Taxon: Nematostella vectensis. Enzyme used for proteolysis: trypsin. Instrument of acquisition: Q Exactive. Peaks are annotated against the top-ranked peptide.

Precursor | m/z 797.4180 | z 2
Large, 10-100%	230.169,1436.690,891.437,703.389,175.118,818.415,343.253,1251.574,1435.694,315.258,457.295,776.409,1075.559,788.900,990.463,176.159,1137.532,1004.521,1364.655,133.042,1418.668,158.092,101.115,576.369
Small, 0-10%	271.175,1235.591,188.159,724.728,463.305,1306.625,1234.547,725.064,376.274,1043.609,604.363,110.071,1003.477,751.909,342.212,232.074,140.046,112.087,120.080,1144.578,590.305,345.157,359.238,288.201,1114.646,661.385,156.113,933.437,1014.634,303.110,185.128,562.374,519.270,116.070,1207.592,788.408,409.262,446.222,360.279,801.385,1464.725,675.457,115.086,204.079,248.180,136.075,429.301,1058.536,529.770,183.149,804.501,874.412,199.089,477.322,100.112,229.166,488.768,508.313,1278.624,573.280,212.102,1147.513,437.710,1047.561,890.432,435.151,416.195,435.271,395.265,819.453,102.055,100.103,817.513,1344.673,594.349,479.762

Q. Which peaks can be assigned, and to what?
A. 112.087: R-NH3 immonium, 120.080: F immonium, 133.042: C(cam) immonium, 158.092: y1-NH3, 175.118: y1, 185.128: int. IA, 204.079: int. AC(+57.02)-CO, 230.169: cleaved tag, 232.074: int. AC(+57.02), 271.175: y2-NH3, 288.201: y2, 303.110: int. AC(+57.02)A, 315.258: a1, 342.212: y3-NH3, 343.253: b1, 345.157: int. IAC(+57.02), 359.238: y3, 416.195: int. IAC(+57.02)A, 429.301: a2, 435.151: int. FGDD, 457.295: b2, 519.270: y4, 573.280: y5-NH3, 576.369: a3, 590.305: y5, 604.363: b3, 661.385: b4, 703.389: y6, 776.409: b5, 788.408: p-H2O^2+, 788.900: p-NH3^2+, 801.385: y7-NH3, 818.415: y7, 874.412: b6-NH3, 891.437: b6, 933.437: y8, 990.463: y9, 1004.521: b7, 1047.561: a8, 1058.536: b8-NH3, 1075.559: b8, 1137.532: y10, 1207.592: a9, 1234.547: y11-NH3, 1235.591: b9, 1251.574: y11, 1278.624: a10, 1306.625: b10

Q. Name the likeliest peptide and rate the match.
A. (+229.16)-LNFGDDIAC(+57.02)ALR [0.99]

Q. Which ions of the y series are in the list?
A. y1, y2, y3, y4, y5, y6, y7, y8, y9, y10 and y11.

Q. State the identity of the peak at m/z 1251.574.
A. Peak at m/z 1251.574, assigned y11: the last 11 residues (NFGDDIACALR), charge 1+.

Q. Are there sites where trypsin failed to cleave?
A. None.